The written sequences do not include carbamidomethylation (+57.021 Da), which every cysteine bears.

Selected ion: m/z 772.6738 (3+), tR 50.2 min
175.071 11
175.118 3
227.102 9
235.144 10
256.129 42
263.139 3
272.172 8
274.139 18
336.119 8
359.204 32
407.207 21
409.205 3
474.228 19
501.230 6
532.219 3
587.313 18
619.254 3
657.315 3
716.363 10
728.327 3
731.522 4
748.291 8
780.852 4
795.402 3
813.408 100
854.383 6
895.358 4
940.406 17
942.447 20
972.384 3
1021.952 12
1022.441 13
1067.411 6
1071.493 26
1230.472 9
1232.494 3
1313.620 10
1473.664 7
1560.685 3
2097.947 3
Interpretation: SSVYGDFSCK(gg)EEPEIDSPR
Est. probability: 0.99
Also possible: none
Modifications: a diglycine remnant of ubiquitin on K10
Theoretical neutral mass: 2315.0012 Da
Error: -0.7 ppm
Protein match: Interferon regulatory factor 1 (Irf1, P15314)
Organism: Mus musculus
Cleavage: one end was not made by the enzyme
Order not fixed by the main ion series: G5-D6
Peak identities: 813.408 y7, 256.129 b3-H2O, 359.204 y3, 1071.493 y9, 407.207 y7^2, 942.447 y8, 474.228 y4, 587.313 y5, 274.139 b3, 940.406 y15^2, 1021.952 y16^2, 175.071 b2, 1313.620 y10, 235.144 int VY-CO, 716.363 y6, 227.102 int EP, 336.119 int YGD, 272.172 y2, 1473.664 y11, 854.383 y13^2, 501.230 int K(gg)EE, 780.852 y12^2, 1560.685 y12, 175.118 y1, 263.139 int VY, 532.219 int CK(gg)E, 728.327 y11-H2O^2, 657.315 y10^2, 795.402 y7-H2O

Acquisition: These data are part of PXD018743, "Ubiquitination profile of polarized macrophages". The biological material was derived from Mus musculus. Recorded for this sample: material: macrophages; treatment: lipopolysaccharide; extract: K-ε-GG ubiquitin remnant peptide enrichment. The peptides come from proteins digested with trypsin. Instrument and fragmentation method: Q Exactive, HCD.